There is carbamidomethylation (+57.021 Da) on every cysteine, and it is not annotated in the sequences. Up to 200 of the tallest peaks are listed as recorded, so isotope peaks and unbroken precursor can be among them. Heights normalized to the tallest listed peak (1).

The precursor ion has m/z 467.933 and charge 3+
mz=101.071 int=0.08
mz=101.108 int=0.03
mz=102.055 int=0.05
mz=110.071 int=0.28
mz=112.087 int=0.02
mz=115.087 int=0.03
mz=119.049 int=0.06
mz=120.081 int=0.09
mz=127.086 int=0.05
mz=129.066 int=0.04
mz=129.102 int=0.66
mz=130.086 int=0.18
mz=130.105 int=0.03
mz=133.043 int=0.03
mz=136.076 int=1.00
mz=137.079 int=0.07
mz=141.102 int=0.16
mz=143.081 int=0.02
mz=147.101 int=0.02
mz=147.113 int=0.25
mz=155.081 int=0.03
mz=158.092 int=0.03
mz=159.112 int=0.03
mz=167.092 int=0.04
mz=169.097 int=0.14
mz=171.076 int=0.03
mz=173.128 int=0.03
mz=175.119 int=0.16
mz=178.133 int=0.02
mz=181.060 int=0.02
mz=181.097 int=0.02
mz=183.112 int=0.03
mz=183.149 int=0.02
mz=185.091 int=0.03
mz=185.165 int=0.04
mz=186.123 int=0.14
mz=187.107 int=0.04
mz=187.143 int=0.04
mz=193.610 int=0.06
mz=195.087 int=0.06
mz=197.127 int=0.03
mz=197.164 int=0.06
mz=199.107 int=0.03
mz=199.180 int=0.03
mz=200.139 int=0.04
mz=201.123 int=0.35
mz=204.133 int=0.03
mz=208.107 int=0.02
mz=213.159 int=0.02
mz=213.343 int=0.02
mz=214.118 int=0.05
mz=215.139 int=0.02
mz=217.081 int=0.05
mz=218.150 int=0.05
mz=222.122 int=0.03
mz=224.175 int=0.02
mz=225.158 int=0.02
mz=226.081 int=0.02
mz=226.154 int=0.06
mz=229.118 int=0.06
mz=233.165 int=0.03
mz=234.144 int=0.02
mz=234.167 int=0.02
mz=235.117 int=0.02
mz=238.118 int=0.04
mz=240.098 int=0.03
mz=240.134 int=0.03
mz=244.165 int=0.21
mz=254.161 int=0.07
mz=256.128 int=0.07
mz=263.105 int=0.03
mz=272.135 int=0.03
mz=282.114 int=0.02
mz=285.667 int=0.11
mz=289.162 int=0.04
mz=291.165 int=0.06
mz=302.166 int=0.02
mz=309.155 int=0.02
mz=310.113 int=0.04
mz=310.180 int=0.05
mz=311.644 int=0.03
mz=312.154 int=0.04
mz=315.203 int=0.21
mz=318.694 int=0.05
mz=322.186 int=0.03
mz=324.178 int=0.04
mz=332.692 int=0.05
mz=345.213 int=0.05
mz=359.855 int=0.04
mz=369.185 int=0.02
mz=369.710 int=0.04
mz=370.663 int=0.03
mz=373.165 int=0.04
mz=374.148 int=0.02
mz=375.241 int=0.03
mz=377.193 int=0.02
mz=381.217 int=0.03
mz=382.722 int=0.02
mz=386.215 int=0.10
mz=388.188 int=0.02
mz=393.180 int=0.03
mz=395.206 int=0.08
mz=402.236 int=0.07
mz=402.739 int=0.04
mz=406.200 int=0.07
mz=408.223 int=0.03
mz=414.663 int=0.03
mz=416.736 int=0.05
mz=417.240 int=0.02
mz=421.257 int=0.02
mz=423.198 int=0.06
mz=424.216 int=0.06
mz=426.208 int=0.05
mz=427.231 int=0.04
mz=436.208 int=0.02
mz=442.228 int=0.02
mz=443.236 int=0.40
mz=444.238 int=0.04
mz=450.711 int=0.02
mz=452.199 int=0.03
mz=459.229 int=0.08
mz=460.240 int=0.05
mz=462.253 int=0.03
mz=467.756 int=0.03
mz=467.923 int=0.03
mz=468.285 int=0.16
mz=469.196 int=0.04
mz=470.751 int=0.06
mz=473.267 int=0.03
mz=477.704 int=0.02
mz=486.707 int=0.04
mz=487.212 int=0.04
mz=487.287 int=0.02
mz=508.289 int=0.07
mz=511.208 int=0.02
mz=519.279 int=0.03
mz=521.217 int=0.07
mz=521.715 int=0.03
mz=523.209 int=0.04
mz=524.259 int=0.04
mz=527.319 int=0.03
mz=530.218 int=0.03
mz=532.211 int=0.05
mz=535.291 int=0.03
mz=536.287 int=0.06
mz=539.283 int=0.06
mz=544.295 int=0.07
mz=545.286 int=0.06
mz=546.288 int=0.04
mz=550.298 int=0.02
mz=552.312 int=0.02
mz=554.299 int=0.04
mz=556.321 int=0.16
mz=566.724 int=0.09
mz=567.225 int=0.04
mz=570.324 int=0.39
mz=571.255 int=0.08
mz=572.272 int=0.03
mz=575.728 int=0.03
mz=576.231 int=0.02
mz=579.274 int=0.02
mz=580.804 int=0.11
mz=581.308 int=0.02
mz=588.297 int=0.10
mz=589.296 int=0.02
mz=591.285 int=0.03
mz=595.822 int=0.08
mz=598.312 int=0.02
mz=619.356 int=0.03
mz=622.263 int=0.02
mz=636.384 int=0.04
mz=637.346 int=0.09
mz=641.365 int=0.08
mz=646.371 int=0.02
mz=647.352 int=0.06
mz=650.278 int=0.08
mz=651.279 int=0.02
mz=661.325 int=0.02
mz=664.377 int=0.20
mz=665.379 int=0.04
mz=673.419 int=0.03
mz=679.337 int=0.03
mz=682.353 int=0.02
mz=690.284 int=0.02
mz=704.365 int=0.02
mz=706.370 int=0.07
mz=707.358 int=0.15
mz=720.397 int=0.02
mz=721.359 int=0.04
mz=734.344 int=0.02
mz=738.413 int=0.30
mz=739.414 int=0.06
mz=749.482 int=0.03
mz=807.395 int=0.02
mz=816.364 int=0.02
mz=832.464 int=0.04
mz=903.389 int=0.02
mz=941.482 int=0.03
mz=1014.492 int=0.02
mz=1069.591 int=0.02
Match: KLLDGHPAPASPAK [very high, 99%]
Modifications: none
Chemical formula: C63H104N18O18
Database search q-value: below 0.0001
Species: Mus musculus
Neutral mass: 1400.777 Da
Stretches of unproven order: D4-G5
Marked peaks:
* 129.102 = y1-H2O
* 570.324 = y6
* 201.123 = y2-NH3
* 738.413 = y8
* 110.071 = immonium H
* 147.113 = y1
* 315.203 = y3
* 664.377 = b6
* 130.086 = y1-NH3
* 580.804 = y12²⁺
* 285.667 = y6²⁺
* 637.346 = y13²⁺
* 641.365 = y7
* 402.236 = y4
* 544.295 = b11²⁺
* 256.128 = internal PAS
* 647.352 = b6-NH3
* 739.414 = y8 13C
* 423.198 = internal LDGH
* 424.216 = internal PAPAS
* 332.692 = b6²⁺
* 416.736 = b8²⁺
* 218.150 = y2
* 832.464 = b8
* 369.710 = y8²⁺
* 200.139 = y2-H2O
* 636.384 = a6
* 310.113 = internal DGH
* 238.118 = internal PAS-H2O
* 524.259 = y11²⁺
* 665.379 = b6 13C
* 324.178 = b6-NH3²⁺
* 527.319 = b5
* 130.105 = y1-H2O 13C
* 408.223 = b8-NH3²⁺
* 101.108 = a1
* 535.291 = b11-H2O²⁺
* 240.134 = internal APA
* 462.253 = prec-NH3³⁺
* 473.267 = y5
* 381.217 = b7²⁺
* 417.240 = b8²⁺ 13C
* 646.371 = b6-H2O
* 552.312 = y6-H2O
* 581.308 = y12²⁺ 13C
* 720.397 = y8-H2O
* 225.158 = b2-NH3
* 224.175 = b2-H2O
Apparently also in the isolation window: NVCHPHASCSYLGPNR [z=4] - y1 175.119, b2 214.118, y2 289.162, b3 374.148, y3 386.215, y4 443.236, b4 511.208, y5 556.321, b8 903.389

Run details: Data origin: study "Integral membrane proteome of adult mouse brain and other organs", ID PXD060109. Source species: Mus musculus. Recorded for this sample: genotype: wild type; material: spleen; extract: integral membrane fraction (carbonate-extracted); time: adult. The proteins underwent trypsin digestion.